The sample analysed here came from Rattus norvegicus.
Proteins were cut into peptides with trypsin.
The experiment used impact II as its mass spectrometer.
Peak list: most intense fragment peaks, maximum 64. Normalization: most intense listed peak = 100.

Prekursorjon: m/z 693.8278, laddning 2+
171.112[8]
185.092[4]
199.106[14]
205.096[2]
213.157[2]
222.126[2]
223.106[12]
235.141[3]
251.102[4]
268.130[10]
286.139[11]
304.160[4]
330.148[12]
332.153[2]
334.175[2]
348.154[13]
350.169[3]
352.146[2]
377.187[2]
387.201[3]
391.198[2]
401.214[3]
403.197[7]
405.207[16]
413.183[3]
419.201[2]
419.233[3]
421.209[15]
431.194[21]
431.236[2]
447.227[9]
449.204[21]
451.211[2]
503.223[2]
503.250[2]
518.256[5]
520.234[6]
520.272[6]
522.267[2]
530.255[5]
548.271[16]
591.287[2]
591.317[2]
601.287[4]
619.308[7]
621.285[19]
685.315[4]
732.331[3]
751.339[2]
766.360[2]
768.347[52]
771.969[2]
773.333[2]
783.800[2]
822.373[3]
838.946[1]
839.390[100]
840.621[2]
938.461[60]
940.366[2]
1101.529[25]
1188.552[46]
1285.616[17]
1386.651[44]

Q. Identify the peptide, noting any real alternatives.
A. TPSYVAFTDTER [0.99]

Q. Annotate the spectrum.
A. 304.160 y2 +ER, 405.207 y3 +T, 520.234 y4 +D, 621.285 y5 +T, 768.347 y6 +F, 839.390 y7 +A, 938.461 y8 +V, 1101.529 y9 +Y, 1188.552 y10 +S, 1285.616 y11 +P, 199.106 b2 +TP, 286.139 b3 +S, 449.204 b4 +Y, 548.271 b5 +V, 619.308 b6 +A, 387.201 y3-H2O, 751.339 y6-NH3, 822.373 y7-NH3, 268.130 b3-H2O, 431.194 b4-H2O, 530.255 b5-H2O, 601.287 b6-H2O, 171.112 a2, 421.209 a4, 591.317 a6, 685.315 precursor-NH3²⁺, 1386.651 precursor, 185.092 internal PS, 223.106 internal SY-CO, 251.102 internal SY, 334.175 internal YVA, 348.154 internal PSY, 350.169 internal SYV, 447.227 internal PSYV

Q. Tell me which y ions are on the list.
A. y2, y3, y4, y5, y6, y7, y8, y9, y10 and y11.

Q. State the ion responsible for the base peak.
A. Ion y7 is the peak at m/z 839.390: the last 7 residues (AFTDTER), charge 1+.